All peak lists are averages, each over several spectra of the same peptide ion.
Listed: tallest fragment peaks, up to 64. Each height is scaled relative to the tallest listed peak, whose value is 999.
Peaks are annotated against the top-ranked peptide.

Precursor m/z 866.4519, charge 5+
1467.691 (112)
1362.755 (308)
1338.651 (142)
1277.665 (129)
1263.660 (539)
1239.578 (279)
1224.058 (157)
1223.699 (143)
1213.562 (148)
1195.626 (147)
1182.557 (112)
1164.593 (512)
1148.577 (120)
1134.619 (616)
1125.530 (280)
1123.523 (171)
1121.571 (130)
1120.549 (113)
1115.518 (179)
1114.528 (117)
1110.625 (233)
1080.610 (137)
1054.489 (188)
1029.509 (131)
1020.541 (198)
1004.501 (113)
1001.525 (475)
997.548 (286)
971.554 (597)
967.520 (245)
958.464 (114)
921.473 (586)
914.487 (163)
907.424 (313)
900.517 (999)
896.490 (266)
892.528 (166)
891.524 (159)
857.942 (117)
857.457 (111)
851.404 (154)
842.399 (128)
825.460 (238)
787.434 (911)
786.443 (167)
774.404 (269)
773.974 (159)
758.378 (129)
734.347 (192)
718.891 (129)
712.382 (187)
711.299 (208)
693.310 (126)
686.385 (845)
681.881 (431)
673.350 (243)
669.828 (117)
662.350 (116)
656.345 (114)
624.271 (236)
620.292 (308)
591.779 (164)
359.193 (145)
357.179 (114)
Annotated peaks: y13+ (1362.755); y13++ (681.881); y17++ (900.517); y20+++ (712.382); y15-H2O++ (786.443)
Potential peptides:
- LTVEDLTGGNFTITNGGVFGSLM[Oxidation]STPIINPPQSAILGMHAIK (0.60)

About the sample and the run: Biological source: Escherichia coli. For these spectra the fragmentation method was HCD.